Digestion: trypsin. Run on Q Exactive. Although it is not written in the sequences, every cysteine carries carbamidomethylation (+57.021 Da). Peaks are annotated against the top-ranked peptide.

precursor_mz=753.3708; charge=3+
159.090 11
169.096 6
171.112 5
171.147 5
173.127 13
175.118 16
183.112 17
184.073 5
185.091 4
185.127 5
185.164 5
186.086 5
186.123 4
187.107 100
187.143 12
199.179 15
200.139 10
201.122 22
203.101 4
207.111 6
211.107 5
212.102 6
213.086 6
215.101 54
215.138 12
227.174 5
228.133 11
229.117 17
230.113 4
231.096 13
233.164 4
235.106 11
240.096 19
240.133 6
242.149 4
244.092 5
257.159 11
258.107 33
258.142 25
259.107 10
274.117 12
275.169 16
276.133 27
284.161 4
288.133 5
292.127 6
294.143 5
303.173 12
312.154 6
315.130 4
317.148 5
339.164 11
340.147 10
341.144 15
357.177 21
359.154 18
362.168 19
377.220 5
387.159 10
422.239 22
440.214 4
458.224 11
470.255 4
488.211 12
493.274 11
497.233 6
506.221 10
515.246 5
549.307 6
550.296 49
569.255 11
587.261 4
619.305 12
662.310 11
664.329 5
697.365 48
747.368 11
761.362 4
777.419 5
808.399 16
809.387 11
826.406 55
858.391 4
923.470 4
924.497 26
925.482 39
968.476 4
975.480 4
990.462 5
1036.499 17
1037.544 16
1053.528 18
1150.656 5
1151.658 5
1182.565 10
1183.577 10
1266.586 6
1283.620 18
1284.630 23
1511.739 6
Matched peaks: 171.11 = internal GI, 173.13 = internal VT-CO, 183.11 = internal VT-H2O, 187.11 = a2, 200.14 = internal QV-CO, 201.12 = internal VT, 203.10 = internal TE-CO, 207.11 = internal FS-CO, 211.11 = internal EV-H2O, 213.09 = internal TE-H2O, 215.10 = b2, 228.13 = internal QV, 229.12 = internal EV, 230.11 = internal EQ-CO, 231.10 = internal TE, 235.11 = internal FS, 240.10 = internal EQ-H2O, 242.15 = internal IGA, 257.16 = y2-H2O, 258.11 = internal EQ, 258.14 = y2-NH3, 274.12 = internal FSG-H2O, 275.17 = y2, 276.13 = internal FQ, 292.13 = internal FSG, 339.16 = internal EQV-H2O, 341.14 = internal TEQ-H2O, 357.18 = internal EQV, 359.15 = internal TEQ, 362.17 = b3, 422.24 = y3, 458.22 = internal VTEQ, 488.21 = b5-H2O, 493.27 = y4, 506.22 = b5, 550.30 = y5, 619.31 = b6, 697.37 = y6, 747.37 = b8, 808.40 = y7-H2O, 809.39 = y7-NH3, 826.41 = y7, 858.39 = b9-H2O, 925.48 = y8, 975.48 = b10, 1036.50 = y9-NH3, 1053.53 = y9, 1182.57 = y10, 1183.58 = y10 iso1, 1266.59 = y11-NH3, 1283.62 = y11, 1284.63 = y11 iso1, 1511.74 = y13
ID: DVFSGIGAEVTEQVEFGAFQK - 99%
PTMs: none
Mass error: +0.1 ppm
Matched intensity: 74%
Cleavages seen: 15 of 20
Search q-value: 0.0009
Order not shown by the fragments: D1-V2, S4-G5, G7-A8, E9-V10, Q20-K21